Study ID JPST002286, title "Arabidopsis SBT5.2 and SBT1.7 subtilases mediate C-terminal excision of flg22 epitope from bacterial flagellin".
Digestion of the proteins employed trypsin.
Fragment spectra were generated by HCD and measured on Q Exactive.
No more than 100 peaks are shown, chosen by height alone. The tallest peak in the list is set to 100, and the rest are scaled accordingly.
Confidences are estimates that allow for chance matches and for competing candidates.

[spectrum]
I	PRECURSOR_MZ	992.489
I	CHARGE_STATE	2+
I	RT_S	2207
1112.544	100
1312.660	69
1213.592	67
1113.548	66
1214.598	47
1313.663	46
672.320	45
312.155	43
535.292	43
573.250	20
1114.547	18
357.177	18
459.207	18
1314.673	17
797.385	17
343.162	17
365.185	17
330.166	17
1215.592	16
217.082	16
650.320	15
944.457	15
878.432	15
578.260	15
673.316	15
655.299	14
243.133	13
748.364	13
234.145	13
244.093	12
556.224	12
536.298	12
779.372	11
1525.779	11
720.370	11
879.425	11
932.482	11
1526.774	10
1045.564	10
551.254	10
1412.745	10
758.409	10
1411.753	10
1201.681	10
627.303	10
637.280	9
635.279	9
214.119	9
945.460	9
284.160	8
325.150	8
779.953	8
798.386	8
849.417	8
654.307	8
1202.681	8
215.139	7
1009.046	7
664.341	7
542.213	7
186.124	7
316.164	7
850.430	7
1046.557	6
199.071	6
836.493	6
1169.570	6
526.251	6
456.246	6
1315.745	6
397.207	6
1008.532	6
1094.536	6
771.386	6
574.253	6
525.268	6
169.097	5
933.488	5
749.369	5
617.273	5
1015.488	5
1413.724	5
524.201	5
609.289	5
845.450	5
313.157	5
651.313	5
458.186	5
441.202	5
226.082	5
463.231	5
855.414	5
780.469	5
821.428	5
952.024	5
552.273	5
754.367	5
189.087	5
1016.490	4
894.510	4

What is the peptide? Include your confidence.
DTIENVVTPAFFDGIMSK [99%]

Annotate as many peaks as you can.
  1112.544 y10+
  1312.660 y12+
  1213.592 y11+
  1113.548 y10+ isotope
  1214.598 y11+ isotope
  1313.663 y12+ isotope
  672.320 b6+
  312.155 b3-H2O+
  535.292 y5+
  573.250 b5+
  1114.547 y10+ 2nd isotope
  357.177 internal-IEN
  459.207 b4+
  1314.673 y12+ 2nd isotope
  797.385 y7+
  343.162 internal-ENV
  365.185 y3+
  330.166 b3+
  1215.592 y11+ 2nd isotope
  217.082 b2+
  650.320 y6+
  944.457 y8+
  578.260 internal-PAFFD
  655.299 b6-NH3+
  243.133 internal-IE
  234.145 y2+
  244.093 internal-EN
  556.224 b5-NH3+
  536.298 y5+ isotope
  779.372 y7-H2O+
  1525.779 y14+
  1526.774 y14+ isotope
  635.279 internal-PAFFDG
  214.119 internal-NV
  945.460 y8+ isotope
  325.150 internal-ENV-H2O
  798.386 y7+ isotope
  654.307 b6-H2O+
  215.139 internal-TI
  186.124 internal-NV-CO
  316.164 internal-PAF
  199.071 b2-H2O+
  1169.570 b11-H2O+
  456.246 internal-IENV
  1094.536 y10-H2O+
  771.386 b7+
  574.253 b5+ isotope
  169.097 internal-PA
  1015.488 y9+
  313.157 b3-H2O+ isotope
  441.202 b4-H2O+
  226.082 internal-EN-H2O
  463.231 internal-PAFF
  855.414 b8-NH3+
  754.367 b7-NH3+
  189.087 a2+
  1016.490 y9+ isotope

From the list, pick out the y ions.
y2, y3, y5, y6, y7, y8, y9, y10, y11, y12 and y14.

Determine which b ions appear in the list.
b2, b3, b4, b5, b6 and b7.

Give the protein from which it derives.
Endochitinase At2g43620 (At2g43620, O22841, Arabidopsis thaliana), residues 88 to 105.

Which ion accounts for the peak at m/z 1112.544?
That's y10+ at m/z 1112.544, in other words the last 10 residues (PAFFDGIMSK), charge 1+.